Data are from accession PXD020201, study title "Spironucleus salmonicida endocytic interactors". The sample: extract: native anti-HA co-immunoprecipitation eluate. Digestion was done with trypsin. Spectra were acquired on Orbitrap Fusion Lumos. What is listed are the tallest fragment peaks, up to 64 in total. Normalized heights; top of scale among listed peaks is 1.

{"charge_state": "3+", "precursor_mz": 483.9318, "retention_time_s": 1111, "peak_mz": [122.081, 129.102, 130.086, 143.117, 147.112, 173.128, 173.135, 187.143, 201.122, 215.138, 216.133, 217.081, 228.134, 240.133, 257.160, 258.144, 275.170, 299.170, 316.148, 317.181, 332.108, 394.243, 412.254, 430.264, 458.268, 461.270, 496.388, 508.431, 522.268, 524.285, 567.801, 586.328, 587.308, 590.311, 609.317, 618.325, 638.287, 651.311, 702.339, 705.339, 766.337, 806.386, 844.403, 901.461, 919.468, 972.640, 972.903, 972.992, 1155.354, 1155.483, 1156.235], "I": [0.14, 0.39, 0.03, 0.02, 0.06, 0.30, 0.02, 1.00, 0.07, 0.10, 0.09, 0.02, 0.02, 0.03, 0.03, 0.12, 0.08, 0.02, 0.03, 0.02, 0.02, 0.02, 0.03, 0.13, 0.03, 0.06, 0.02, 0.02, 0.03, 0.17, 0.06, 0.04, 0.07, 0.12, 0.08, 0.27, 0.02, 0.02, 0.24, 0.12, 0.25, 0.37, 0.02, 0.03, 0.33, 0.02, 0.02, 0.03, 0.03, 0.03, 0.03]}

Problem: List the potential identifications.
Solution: TITSKLTDESVQK
How sure: 0.99

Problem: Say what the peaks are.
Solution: 129.102 [y1-H2O+], 130.086 [y1-NH3+], 147.112 [y1+], 187.143 [a2+], 215.138 [b2+], 216.133 [int. SK], 217.081 [int. TD], 228.134 [int. VQ], 257.160 [y2-H2O+], 258.144 [y2-NH3+], 275.170 [y2+], 299.170 [int. TSK-H2O], 317.181 [int. TSK], 332.108 [int. DES], 430.264 [int. ITSK], 461.270 [y4+], 524.285 [y9++], 567.801 [y10++], 590.311 [y5+], 609.317 [y11-H2O++], 618.325 [y11++], 705.339 [y6+], 806.386 [y7+], 901.461 [y8-H2O+], 919.468 [y8+]
Probably co-isolated: SLDESLM[+15.9949]R [z=2] - 201.122 [b2+], 316.148 [b3+], 522.268 [y4+], 651.311 [y5+], 766.337 [y6+]